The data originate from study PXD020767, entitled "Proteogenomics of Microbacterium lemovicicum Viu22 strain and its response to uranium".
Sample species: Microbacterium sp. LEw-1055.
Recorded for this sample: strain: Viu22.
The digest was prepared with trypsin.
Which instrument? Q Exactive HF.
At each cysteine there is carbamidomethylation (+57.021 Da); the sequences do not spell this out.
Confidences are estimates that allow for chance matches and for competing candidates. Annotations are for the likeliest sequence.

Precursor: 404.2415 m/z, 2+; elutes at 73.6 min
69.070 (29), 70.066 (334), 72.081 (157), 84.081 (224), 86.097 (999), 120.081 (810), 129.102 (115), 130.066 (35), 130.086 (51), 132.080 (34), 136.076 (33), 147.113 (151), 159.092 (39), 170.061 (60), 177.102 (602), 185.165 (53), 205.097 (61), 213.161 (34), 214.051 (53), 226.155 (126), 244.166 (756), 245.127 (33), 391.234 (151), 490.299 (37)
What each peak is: 147.113 [y1] | 244.166 [y2] | 391.234 [y3] | 490.299 [y4] | 205.097 [b2] | 129.102 [y1-H2O] | 130.086 [y1-NH3] | 226.155 [y2-H2O] | 177.102 [a2] | 185.165 [int IV-CO] | 213.161 [int IV] | 245.127 [int FP] | 70.066 [P immonium] | 72.081 [V immonium] | 84.081 [K-NH3 immonium] | 86.097 [L/I immonium] | 120.081 [F immonium]
Shortlist:
* GFIVFPK (prob. 99%)
PTMs: none
Monoisotopic mass: 806.4691 Da
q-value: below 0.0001
Measured neutral mass: 806.468 Da